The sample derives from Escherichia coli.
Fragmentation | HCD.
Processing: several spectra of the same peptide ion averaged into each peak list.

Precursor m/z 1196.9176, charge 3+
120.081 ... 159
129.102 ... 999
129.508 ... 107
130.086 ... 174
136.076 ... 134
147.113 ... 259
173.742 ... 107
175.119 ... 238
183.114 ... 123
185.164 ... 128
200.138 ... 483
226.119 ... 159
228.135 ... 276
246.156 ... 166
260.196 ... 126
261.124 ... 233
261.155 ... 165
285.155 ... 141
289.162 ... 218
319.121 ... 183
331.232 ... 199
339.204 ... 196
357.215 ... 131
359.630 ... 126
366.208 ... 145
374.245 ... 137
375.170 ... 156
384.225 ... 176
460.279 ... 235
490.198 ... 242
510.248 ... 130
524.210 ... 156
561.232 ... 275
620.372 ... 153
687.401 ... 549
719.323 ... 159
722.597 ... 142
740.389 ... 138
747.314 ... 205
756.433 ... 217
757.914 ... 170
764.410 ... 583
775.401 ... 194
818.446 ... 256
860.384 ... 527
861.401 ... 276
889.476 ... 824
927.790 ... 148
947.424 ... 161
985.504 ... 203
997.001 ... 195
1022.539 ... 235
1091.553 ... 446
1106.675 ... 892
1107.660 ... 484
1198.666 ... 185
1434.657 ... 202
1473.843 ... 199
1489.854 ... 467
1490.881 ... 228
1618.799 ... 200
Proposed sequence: DKMDAWLSGPN[+0.9840]AN[+0.9840]KIEVVIANNDAMAMGAVEALK [low, 45%]; else DKMDAWLSGPNAN[+0.9840]KIEVVIAN[+0.9840]NDAMAMGAVEALK [very low, 15%]; else DKMDAWLSGPN[+0.9840]ANKIEVVIAN[+0.9840]NDAMAMGAVEALK [very low, 10%]; else DKMDAWLSGPNAN[+0.9840]KIEVVIANN[+0.9840]DAMAMGAVEALK [very low, 10%]
Positional isomers that this scan does not fully resolve.
Peak annotations (first sequence): {"y1-H2O": 129.10, "y1-NH3": 130.09, "y1": 147.11, "b2-H2O": 226.12, "internal GAV": 228.14, "y2": 260.20, "y3": 331.23, "internal N[+0.9840]KI": 357.22, "b3": 375.17, "y4": 460.28, "b4": 490.20, "b5": 561.23, "y7": 687.40, "a6": 719.32, "b6": 747.31, "y8": 818.45, "b7": 860.38, "b7 13C": 861.40, "y9": 889.48, "b8": 947.42, "y11": 1091.55, "y14": 1434.66, "y16": 1618.80}